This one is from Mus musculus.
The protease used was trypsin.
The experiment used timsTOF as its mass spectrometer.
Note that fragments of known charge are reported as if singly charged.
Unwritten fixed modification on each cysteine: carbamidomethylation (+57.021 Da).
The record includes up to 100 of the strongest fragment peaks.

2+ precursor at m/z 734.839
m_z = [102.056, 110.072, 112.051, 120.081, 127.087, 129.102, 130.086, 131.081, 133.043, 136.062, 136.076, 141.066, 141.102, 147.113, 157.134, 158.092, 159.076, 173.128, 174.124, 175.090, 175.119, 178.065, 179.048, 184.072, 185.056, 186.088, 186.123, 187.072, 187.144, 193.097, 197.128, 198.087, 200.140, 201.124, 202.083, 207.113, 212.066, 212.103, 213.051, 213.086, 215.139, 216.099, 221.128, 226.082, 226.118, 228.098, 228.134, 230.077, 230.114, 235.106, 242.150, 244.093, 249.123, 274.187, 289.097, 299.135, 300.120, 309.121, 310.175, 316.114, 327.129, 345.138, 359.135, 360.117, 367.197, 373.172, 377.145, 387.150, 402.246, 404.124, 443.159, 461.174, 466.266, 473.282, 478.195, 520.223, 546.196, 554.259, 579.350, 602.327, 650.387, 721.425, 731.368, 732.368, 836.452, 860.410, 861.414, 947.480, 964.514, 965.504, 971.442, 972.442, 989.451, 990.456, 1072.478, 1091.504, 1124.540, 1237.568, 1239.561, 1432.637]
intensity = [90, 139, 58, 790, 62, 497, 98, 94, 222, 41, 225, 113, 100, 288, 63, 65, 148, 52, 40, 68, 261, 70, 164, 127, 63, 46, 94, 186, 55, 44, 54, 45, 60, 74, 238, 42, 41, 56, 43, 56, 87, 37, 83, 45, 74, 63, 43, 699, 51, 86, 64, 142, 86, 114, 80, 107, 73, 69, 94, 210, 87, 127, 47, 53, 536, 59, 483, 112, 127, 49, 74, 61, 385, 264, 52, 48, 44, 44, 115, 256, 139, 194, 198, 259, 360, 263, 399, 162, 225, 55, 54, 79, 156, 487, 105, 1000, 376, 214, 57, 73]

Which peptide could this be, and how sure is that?
ADGTCQDAAIVGYK, near certain, 99%

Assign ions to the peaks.
129.102 [y1-H2O] | 130.086 [y1-NH3] | 133.043 [Imm-C(cam)] | 136.076 [Imm-Y] | 147.113 [y1] | 159.076 [a2] | 187.072 [b2] | 216.099 [a3] | 226.082 [b3-H2O] | 244.093 [b3] | 310.175 [y2] | 327.129 [b4-H2O] | 345.138 [b4] | 367.197 [y3] | 404.124 [internal-CQD] | 466.266 [y4] | 554.259 [y10-NH3++] | 579.350 [y5] | 650.387 [y6] | 721.425 [y7] | 836.452 [y8] | 947.480 [y9-NH3] | 964.514 [y9] | 1124.540 [y10]

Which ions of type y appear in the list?
y1, y2, y3, y4, y5, y6, y7, y8, y9 and y10.

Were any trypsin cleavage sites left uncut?
None.

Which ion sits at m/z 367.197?
Ion: y3. m/z: 367.197. Corresponds to the last 3 residues (GYK), charge 1+.

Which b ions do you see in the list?
b2, b3 and b4.